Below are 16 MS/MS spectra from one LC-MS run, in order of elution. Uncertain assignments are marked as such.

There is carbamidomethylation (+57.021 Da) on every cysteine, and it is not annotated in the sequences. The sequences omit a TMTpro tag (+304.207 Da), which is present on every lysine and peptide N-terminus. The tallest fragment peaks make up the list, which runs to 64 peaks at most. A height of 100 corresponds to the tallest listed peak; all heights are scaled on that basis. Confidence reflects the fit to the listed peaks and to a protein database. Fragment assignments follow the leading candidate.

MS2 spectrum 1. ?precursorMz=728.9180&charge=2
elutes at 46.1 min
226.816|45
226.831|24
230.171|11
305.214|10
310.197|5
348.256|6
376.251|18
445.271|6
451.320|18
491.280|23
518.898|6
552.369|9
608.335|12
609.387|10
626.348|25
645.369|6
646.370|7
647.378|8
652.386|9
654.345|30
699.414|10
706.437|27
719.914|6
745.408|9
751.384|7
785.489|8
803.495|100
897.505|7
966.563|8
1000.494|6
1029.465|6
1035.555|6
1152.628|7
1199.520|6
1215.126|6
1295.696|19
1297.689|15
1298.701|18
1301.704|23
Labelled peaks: 305.21 -> cleaved tag, 348.26 -> a1, 376.25 -> b1, 451.32 -> y1, 491.28 -> b2, 552.37 -> y2, 609.39 -> y3, 626.35 -> a3, 654.35 -> b3, 706.44 -> y4, 719.91 -> prec-18(2+), 751.38 -> b4, 785.49 -> y5-18, 803.50 -> y5, 966.56 -> y6
Match: AS[Formyl]YPPGTK (high)
Mods: formylation on S2
Protein match: Small ribosomal subunit protein bS1 (rpsA, Q6MP05)
Residues whose order the peaks leave open: none

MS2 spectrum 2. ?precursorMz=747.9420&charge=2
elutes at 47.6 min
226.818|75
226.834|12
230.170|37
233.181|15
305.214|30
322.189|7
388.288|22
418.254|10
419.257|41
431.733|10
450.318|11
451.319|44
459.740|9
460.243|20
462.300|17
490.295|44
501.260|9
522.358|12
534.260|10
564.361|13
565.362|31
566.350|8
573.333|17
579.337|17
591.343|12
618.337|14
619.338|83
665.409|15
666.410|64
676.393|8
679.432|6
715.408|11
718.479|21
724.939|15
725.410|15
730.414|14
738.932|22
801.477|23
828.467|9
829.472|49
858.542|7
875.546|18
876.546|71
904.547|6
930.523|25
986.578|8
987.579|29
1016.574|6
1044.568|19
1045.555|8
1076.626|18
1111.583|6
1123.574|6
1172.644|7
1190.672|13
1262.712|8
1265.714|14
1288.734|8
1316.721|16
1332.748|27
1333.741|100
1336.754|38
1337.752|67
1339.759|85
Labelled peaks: 305.21 -> cleaved tag, 419.26 -> b1, 451.32 -> y1, 462.30 -> a2, 490.30 -> b2, 565.36 -> y2, 591.34 -> a3, 619.34 -> b3, 666.41 -> y3, 738.93 -> prec-18(2+), 801.48 -> a5, 829.47 -> b5, 858.54 -> y5-18, 876.55 -> y5, 930.52 -> b6, 987.58 -> y6-18, 1016.57 -> a7, 1044.57 -> b7, 1076.63 -> y7
Match: NAT[Formyl]PITNK (high)
Mods: formylation on T3
Residues whose order the peaks leave open: P4-I5

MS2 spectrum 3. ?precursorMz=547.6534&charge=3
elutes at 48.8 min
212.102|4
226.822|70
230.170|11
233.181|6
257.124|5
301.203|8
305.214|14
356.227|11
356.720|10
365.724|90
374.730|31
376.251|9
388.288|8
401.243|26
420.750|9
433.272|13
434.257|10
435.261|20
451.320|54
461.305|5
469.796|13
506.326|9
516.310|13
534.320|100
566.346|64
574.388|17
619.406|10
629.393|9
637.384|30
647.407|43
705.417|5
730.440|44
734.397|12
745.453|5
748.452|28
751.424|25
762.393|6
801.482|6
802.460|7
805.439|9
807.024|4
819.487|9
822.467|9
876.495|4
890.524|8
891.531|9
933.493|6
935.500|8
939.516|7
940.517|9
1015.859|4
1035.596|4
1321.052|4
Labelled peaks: 257.12 -> int(AAN), 305.21 -> cleaved tag, 376.25 -> b1, 433.27 -> b2, 451.32 -> y1, 506.33 -> a3, 516.31 -> b3-18, 534.32 -> b3, 566.35 -> y2, 619.41 -> a4, 629.39 -> b4-18, 637.38 -> y3, 647.41 -> b4, 730.44 -> b5-18, 734.40 -> y4-17, 748.45 -> b5, 751.42 -> y4, 801.48 -> b6-18, 805.44 -> y5-17, 819.49 -> b6, 822.47 -> y5, 890.52 -> b7, 891.53 -> b7+i
Match: AGTITAANAS[Formyl]K (high)
Mods: formylation on S10
Protein match: Probable acetyl-CoA acetyltransferase (Bd2095, Q6MLB9)
Residues whose order the peaks leave open: none

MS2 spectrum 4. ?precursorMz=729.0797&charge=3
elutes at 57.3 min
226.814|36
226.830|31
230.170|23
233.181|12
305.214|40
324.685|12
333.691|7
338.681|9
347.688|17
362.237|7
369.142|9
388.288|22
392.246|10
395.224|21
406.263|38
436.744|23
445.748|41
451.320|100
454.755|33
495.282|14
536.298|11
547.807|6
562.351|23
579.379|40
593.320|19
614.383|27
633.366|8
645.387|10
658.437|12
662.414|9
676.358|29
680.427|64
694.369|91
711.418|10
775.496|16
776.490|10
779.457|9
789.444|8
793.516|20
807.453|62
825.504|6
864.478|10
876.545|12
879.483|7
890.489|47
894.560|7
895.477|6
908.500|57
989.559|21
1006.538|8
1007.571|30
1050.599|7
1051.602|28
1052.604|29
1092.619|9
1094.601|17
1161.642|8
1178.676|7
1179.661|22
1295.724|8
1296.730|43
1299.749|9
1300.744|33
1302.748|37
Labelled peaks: 305.21 -> cleaved tag, 392.25 -> b1, 451.32 -> y1, 536.30 -> b3, 562.35 -> y2-17, 579.38 -> y2, 593.32 -> b4, 662.41 -> y3-18, 676.36 -> b5-18, 680.43 -> y3, 694.37 -> b5, 775.50 -> y4-18, 776.49 -> y4-17, 779.46 -> a6, 789.44 -> b6-18, 793.52 -> y4, 807.45 -> b6, 876.55 -> y5-18, 890.49 -> b7-18, 894.56 -> y5, 908.50 -> b7, 989.56 -> b8-18, 1007.57 -> b8, 1094.60 -> b9, 1161.64 -> y8-17, 1178.68 -> y8
Match: SGSGTLTVSNT[Dehydrated]TLTQK (moderate); SGSGTLTVSNTT[Dehydrated]LTQK (very low)

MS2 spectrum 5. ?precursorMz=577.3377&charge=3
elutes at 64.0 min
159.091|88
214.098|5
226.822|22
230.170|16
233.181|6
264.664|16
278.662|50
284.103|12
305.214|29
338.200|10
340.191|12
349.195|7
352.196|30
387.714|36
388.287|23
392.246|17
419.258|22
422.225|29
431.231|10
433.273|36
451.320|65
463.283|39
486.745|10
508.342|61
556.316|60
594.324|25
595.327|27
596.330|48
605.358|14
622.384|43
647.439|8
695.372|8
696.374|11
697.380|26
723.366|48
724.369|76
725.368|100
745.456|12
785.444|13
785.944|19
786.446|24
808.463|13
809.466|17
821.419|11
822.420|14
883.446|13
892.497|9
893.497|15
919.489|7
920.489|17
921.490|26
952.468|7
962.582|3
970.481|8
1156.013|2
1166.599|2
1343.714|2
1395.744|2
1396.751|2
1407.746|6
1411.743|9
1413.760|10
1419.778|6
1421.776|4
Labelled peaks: 305.21 -> cleaved tag, 433.27 -> b1, 451.32 -> y1, 596.33 -> b2, 647.44 -> y3, 697.38 -> b3, 883.45 -> b5, 952.47 -> b6-18, 962.58 -> y6, 970.48 -> b6, 1166.60 -> b8
Match: QYTADSLT[Dehydrated]LK (high)
Mods: dehydration on T8
Protein match: DNA-directed RNA polymerase subunit alpha (rpoA, Q6MJ36)
Residues whose order the peaks leave open: none

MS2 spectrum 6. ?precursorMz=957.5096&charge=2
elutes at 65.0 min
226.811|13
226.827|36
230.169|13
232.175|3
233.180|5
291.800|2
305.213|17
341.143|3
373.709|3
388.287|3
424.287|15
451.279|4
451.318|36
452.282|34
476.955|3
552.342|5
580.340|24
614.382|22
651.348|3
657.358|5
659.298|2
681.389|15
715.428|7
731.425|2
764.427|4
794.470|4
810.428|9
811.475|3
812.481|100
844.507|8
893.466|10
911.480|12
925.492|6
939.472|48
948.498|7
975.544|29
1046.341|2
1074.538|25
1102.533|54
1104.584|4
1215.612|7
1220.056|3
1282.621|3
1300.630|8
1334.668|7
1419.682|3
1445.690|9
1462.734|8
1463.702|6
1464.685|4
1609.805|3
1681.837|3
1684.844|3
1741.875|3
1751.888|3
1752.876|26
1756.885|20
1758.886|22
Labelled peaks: 305.21 -> cleaved tag, 424.29 -> a1, 451.32 -> y1, 452.28 -> b1, 552.34 -> a2, 580.34 -> b2, 614.38 -> y2, 681.39 -> b3, 715.43 -> y3, 794.47 -> y4-18, 810.43 -> b4, 812.48 -> y4, 911.48 -> a5, 939.47 -> b5, 948.50 -> prec-18(2+), 975.54 -> y5, 1074.54 -> a6, 1102.53 -> b6, 1104.58 -> y6, 1215.61 -> y7-18, 1282.62 -> b8-18, 1300.63 -> b8, 1334.67 -> y8, 1445.69 -> b9-18, 1462.73 -> y9, 1463.70 -> b9
Match: FQTT[Formyl]EYPTYK (high)
Mods: formylation on T4
Residues whose order the peaks leave open: none

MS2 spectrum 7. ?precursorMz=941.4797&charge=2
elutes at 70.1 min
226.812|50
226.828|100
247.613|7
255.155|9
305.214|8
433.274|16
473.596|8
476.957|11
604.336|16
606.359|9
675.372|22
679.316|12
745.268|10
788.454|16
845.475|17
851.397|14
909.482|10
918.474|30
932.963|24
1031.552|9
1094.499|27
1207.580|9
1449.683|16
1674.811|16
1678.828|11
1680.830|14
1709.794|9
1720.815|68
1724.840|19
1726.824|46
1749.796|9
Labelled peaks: 305.21 -> cleaved tag, 433.27 -> b1, 604.34 -> b3, 675.37 -> b4, 679.32 -> y7, 788.45 -> b5, 845.48 -> b6, 851.40 -> y9, 932.96 -> prec-17(2+), 1031.55 -> b7, 1094.50 -> y11, 1207.58 -> y12, 1449.68 -> y15
Match: QGNALGWATAGGS[Formyl]GFR (very low)

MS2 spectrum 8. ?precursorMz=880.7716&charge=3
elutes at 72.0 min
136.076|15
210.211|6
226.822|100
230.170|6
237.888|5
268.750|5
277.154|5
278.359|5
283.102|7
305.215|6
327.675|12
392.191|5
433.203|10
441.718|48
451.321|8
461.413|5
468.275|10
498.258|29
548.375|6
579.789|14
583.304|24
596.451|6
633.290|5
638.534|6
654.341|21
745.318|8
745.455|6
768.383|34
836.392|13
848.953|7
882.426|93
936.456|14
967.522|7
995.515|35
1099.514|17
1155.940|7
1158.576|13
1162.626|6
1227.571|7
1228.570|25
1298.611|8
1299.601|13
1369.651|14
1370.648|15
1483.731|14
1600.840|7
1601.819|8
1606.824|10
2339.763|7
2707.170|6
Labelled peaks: 136.08 -> imm. Y, 277.15 -> int(IY), 305.22 -> cleaved tag, 468.28 -> b1, 583.30 -> b2, 654.34 -> b3, 768.38 -> b4, 836.39 -> y7-17, 882.43 -> b5, 936.46 -> y8, 995.52 -> b6, 1099.51 -> y9, 1158.58 -> b7, 1227.57 -> y10, 1298.61 -> y11, 1369.65 -> y12, 1370.65 -> y12+i
Match: YDANNIYLAAQYT[Dehydrated]QTYNATR (moderate); YDANNIYLAAQYTQTYNAT[Dehydrated]R (very low); YDANNIYLAAQYTQT[Dehydrated]YNATR (very low)

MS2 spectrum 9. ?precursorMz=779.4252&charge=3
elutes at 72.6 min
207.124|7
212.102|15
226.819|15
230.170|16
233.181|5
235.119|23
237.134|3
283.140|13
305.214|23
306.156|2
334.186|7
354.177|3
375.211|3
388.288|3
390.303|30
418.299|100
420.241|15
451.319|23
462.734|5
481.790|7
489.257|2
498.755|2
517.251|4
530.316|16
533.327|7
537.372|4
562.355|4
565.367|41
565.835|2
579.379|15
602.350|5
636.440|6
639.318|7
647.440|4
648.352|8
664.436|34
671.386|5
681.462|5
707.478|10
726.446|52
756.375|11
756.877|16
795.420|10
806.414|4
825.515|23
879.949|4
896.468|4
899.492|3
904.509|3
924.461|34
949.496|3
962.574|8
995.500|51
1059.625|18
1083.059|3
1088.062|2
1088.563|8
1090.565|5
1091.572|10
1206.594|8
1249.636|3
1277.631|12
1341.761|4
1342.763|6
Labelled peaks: 207.12 -> int(PH-28), 212.10 -> int(PN), 235.12 -> int(PH), 237.13 -> int(HV), 283.14 -> int(APN), 305.21 -> cleaved tag, 306.16 -> int(APH), 334.19 -> int(PHV), 354.18 -> int(APNA), 420.24 -> b1, 451.32 -> y1, 481.79 -> y5(2+), 517.25 -> int(PNAPH), 530.32 -> y6(2+), 533.33 -> b2, 562.36 -> y2-17, 565.84 -> y7(2+), 579.38 -> y2, 648.35 -> b3, 671.39 -> y9(2+), 726.45 -> y3, 756.38 -> b11(2+), 756.88 -> b11(2+)+i, 795.42 -> b4, 825.52 -> y4, 896.47 -> a5, 924.46 -> b5, 962.57 -> y5, 995.50 -> b6, 1059.63 -> y6, 1206.59 -> b8, 1249.64 -> a9, 1277.63 -> b9, 1341.76 -> y9, 1342.76 -> y9+i
Match: DIS[Formyl]FEAPNAPHVFQK (high)
Mods: formylation on S3
Residues whose order the peaks leave open: P7-N8

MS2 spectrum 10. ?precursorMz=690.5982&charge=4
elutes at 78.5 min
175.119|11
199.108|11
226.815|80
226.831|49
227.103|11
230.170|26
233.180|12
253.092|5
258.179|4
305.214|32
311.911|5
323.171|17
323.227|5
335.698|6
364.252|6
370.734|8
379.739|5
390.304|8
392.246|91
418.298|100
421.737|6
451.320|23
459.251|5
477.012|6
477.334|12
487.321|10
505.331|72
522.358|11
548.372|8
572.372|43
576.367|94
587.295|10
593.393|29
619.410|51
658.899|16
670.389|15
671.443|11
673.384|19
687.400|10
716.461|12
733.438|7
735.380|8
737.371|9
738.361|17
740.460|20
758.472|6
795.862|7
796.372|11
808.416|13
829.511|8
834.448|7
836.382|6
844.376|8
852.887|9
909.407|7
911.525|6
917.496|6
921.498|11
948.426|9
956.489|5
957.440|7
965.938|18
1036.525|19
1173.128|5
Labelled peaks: 175.12 -> y1, 305.21 -> cleaved tag, 390.30 -> a1, 418.30 -> b1, 572.37 -> b3, 587.30 -> y10(2+), 671.44 -> b4, 737.37 -> y6, 738.36 -> y14(2+), 740.46 -> b5-18, 758.47 -> b5, 795.86 -> y15(2+), 808.42 -> y7, 829.51 -> b6, 844.38 -> y16-17(2+), 852.89 -> y16(2+), 921.50 -> y8, 965.94 -> y18(2+), 1036.53 -> y9
Match: IPGVSAPENN[Deamidated]GTGSHDLAMNFGIR (high)
Mods: deamidation on N10
Residues whose order the peaks leave open: P2-G3, P7-E8, G11-S14, M19-I23

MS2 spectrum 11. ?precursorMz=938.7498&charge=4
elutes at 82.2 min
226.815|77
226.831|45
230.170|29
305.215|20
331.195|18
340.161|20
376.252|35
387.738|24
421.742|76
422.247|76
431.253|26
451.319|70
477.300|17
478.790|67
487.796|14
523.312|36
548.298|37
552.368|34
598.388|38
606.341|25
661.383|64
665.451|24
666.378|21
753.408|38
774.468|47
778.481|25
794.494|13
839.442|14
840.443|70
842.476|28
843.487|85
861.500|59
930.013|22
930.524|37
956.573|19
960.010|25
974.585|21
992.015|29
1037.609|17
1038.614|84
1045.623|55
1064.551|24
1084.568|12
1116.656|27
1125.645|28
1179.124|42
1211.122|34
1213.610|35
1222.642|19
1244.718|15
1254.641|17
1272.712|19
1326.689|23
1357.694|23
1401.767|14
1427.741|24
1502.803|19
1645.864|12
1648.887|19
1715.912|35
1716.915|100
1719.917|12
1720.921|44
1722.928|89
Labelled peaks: 305.22 -> cleaved tag, 340.16 -> int(PNQ), 421.74 -> y4(2+), 422.25 -> y4(2+)+i, 451.32 -> y1, 548.30 -> b2, 598.39 -> y2, 661.38 -> b3, 774.47 -> b4, 778.48 -> y4-64, 842.48 -> y4, 843.49 -> b5-18, 861.50 -> b5, 956.57 -> b6-18, 960.01 -> y15-64(2+), 974.59 -> b6, 992.02 -> y15(2+), 1045.62 -> b7, 1116.66 -> b8, 1179.12 -> y19-64(2+), 1211.12 -> y19(2+), 1222.64 -> y20-64(2+), 1244.72 -> b9, 1254.64 -> y20(2+), 1357.69 -> y9
Match: NELLSLAAQSPNQVTGVRPN[Deamidated]GLEDTPM[Oxidation]FK (high); NELLSLAAQSPNQVTGVRPN[Deamidated]GLEDTP[Oxidation]MFK (very low)
Mods: deamidation on N20 and oxidation on M27
Residues whose order the peaks leave open: N1-E2, P11-V14, T15-N20, G21-T25, P26-M27

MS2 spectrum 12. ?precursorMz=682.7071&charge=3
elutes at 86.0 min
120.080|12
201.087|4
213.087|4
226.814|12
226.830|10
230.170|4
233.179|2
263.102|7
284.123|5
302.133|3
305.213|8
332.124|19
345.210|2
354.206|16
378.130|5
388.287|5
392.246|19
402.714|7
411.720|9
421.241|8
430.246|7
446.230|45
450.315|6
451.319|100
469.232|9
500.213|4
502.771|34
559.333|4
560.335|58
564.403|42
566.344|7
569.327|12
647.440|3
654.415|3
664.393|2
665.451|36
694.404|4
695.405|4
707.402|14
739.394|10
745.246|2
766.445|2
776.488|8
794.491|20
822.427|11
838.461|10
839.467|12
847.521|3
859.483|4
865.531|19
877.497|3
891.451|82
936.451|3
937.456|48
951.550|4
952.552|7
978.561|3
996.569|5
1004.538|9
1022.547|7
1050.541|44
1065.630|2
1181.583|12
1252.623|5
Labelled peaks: 120.08 -> imm. F, 201.09 -> int(AE), 263.10 -> int(FD), 284.12 -> int(AET-18), 302.13 -> int(AET), 305.21 -> cleaved tag, 332.12 -> int(MAE), 378.13 -> int(FDS[Formyl]), 392.25 -> b1, 451.32 -> y1, 560.34 -> b3, 564.40 -> y2, 647.44 -> y3-18, 665.45 -> y3, 707.40 -> b4, 776.49 -> y4-18, 794.49 -> y4, 822.43 -> b5, 847.52 -> y5-18, 865.53 -> y5, 937.46 -> b6, 978.56 -> y6-18, 996.57 -> y6, 1022.55 -> a7, 1050.54 -> b7, 1181.58 -> b8, 1252.62 -> b9
Match: SPAFDS[Formyl]IMAETLK (high)
Mods: formylation on S6
Residues whose order the peaks leave open: P2-A3

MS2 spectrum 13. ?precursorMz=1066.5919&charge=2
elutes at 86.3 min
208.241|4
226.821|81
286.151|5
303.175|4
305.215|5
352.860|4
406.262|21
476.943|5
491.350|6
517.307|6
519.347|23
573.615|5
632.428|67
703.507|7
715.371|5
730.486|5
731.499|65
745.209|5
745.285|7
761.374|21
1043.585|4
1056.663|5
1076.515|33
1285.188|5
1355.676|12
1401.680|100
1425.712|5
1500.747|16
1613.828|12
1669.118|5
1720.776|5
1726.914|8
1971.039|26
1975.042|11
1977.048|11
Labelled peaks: 286.15 -> y2-17, 303.18 -> y2, 305.22 -> cleaved tag, 406.26 -> b1, 491.35 -> a2, 517.31 -> y4, 519.35 -> b2, 632.43 -> b3, 731.50 -> b4, 761.37 -> y6, 1056.66 -> b7, 1076.52 -> y9, 1401.68 -> y12, 1500.75 -> y13, 1613.83 -> y14, 1726.91 -> y15
Match: TILVPIDISDS[Formyl]ELTQR (high)
Mods: formylation on S11
Residues whose order the peaks leave open: P5-D7, I8-D10, S11-E12, L13-T14, Q15-R16

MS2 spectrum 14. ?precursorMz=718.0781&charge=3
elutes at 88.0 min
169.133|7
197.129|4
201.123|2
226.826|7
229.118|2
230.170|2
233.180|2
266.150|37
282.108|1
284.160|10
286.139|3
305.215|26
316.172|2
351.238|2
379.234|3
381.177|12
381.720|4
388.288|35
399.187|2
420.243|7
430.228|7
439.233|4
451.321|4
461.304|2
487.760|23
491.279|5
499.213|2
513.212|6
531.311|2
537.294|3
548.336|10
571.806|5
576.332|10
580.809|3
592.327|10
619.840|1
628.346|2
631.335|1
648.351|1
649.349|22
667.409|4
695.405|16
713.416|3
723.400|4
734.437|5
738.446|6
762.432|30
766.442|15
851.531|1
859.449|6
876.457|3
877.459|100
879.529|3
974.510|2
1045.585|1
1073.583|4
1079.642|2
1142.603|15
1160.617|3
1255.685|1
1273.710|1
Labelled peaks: 169.13 -> int(PV-28), 197.13 -> int(PV), 201.12 -> int(SL), 229.12 -> int(ID), 266.15 -> int(PVS-18), 284.16 -> int(PVS), 286.14 -> int(GID), 305.22 -> cleaved tag, 399.19 -> int(DPVS), 420.24 -> b1, 451.32 -> y1, 491.28 -> b2, 531.31 -> y2-17, 548.34 -> y2, 592.33 -> b3, 631.34 -> b4-18, 649.35 -> b4, 695.41 -> y3, 734.44 -> a5, 762.43 -> b5, 766.44 -> y4, 859.45 -> b6-18, 877.46 -> b6, 879.53 -> y5, 974.51 -> b7, 1045.59 -> a8, 1073.58 -> b8, 1079.64 -> y7, 1142.60 -> b9-18, 1160.62 -> b9, 1255.69 -> b10-18
Match: DATGIDPVSLIAFD[Dehydrated]K (high)
Mods: dehydration on D14
Residues whose order the peaks leave open: none

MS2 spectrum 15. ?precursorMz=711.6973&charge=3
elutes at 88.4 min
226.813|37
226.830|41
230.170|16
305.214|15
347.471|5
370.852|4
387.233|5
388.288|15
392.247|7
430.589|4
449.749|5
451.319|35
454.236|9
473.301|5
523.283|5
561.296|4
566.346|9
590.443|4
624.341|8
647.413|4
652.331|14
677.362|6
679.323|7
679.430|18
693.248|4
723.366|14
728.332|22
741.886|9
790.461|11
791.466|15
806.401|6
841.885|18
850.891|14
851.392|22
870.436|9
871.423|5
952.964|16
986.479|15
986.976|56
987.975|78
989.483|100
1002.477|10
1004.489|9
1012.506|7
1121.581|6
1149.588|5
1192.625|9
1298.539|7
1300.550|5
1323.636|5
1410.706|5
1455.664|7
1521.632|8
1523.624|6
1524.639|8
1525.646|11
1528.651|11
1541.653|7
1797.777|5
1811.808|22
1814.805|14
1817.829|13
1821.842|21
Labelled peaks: 305.21 -> cleaved tag, 392.25 -> b1, 451.32 -> y1, 523.28 -> b2, 561.30 -> y7(2+), 566.35 -> y2, 624.34 -> a3, 652.33 -> b3, 679.43 -> y3, 723.37 -> b4, 870.44 -> b5, 871.42 -> y13(2+), 1012.51 -> b7, 1121.58 -> y7, 1192.63 -> y8, 1410.71 -> y10
Match: SMEAFAAFASDLDK and a sodium ion in place of a proton (+21.982 Da), position not fixed by the fragments (high)
Protein match: ATP synthase subunit alpha (atpA, Q6MGM5)

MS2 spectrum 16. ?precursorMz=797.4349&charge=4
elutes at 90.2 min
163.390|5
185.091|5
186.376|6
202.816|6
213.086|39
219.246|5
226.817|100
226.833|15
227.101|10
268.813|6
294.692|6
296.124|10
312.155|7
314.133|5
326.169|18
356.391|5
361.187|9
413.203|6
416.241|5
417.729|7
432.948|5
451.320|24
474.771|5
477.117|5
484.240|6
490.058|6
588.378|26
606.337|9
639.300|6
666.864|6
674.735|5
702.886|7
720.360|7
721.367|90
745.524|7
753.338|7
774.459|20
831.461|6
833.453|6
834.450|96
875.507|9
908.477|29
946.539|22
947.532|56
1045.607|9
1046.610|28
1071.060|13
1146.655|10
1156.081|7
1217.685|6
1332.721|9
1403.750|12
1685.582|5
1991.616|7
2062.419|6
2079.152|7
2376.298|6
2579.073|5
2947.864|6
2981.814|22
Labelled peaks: 185.09 -> int(PD-28), 213.09 -> int(PD), 227.10 -> int(PE), 294.69 -> y2(2+), 296.12 -> int(PES-18), 312.16 -> int(VPD), 314.13 -> int(PES), 326.17 -> int(PDL), 413.20 -> int(PESV), 451.32 -> y1, 484.24 -> int(PESVA), 588.38 -> y2, 606.34 -> b3, 639.30 -> int(PDLPES), 666.86 -> y9(2+), 721.37 -> b4, 774.46 -> y3, 834.45 -> b5, 875.51 -> y4, 908.48 -> y14(2+), 946.54 -> y5, 947.53 -> b6, 1045.61 -> y6, 1046.61 -> b7, 1071.06 -> y17(2+), 1146.66 -> y7, 1217.69 -> y8, 1332.72 -> y9, 1403.75 -> y10
Match: S[Formyl]SVDILVPDLPESVADATVATWHK (low); SS[Formyl]VDILVPDLPESVADATVATWHK (low)

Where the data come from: Protease used: trypsin. The instrument in this experiment was Orbitrap Fusion Lumos.